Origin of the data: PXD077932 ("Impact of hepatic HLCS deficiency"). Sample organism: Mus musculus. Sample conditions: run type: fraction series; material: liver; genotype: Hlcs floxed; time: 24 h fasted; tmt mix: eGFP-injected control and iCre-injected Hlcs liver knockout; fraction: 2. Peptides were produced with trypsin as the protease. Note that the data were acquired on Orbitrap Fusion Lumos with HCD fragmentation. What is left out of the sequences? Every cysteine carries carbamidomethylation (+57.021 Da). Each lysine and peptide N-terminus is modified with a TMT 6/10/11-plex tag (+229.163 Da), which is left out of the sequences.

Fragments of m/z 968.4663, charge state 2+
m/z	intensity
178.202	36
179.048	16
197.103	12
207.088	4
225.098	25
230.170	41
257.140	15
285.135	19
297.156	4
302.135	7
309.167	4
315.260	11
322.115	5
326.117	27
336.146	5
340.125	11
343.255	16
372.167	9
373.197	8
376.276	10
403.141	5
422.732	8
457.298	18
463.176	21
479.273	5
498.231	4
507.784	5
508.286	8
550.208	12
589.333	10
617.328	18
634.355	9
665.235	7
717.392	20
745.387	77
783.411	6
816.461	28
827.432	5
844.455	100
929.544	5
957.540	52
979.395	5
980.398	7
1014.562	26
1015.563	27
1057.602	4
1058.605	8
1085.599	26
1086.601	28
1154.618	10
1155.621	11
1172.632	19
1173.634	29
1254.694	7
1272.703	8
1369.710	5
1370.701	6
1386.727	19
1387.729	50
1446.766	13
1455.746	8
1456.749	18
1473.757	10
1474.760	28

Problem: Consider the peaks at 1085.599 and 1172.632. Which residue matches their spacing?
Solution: Taking the difference yields 87.033, in agreement with serine (S), residue mass 87.032.

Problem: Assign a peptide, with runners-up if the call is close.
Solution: LNCQVIGASVDSHFC
Match probability: 99%

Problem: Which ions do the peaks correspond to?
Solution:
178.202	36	?
179.048	16	y1
197.103	12	int(SH-CO)
207.088	4	int(SH-H2O)
225.098	25	int(SH)
230.170	41	whole tag
257.140	15	int(HF-CO)
285.135	19	int(HF)
297.156	4	?
302.135	7	int(SVD)
309.167	4	?
315.260	11	a1
322.115	5	int(DSH-H2O)
326.117	27	y2
336.146	5	?
340.125	11	int(DSH)
343.255	16	b1
372.167	9	int(SHF)
373.197	8	?
376.276	10	?
403.141	5	int(NCQ)
422.732	8	?
457.298	18	b2
463.176	21	y3
479.273	5	?
498.231	4	?
507.784	5	?
508.286	8	?
550.208	12	y4
589.333	10	a3
617.328	18	b3
634.355	9	?
665.235	7	y5
717.392	20	a4
745.387	77	b4
783.411	6	?
816.461	28	a5
827.432	5	b5-NH3
844.455	100	b5
929.544	5	a6
957.540	52	b6
979.395	5	y9
980.398	7	?
1014.562	26	b7
1015.563	27	b7 iso1
1057.602	4	a8
1058.605	8	?
1085.599	26	b8
1086.601	28	b8 iso1
1154.618	10	b9-H2O
1155.621	11	b9-H2O iso1
1172.632	19	b9
1173.634	29	?
1254.694	7	?
1272.703	8	?
1369.710	5	b11-NH3
1370.701	6	?
1386.727	19	b11
1387.729	50	?
1446.766	13	?
1455.746	8	b12-H2O
1456.749	18	?
1473.757	10	b12
1474.760	28	?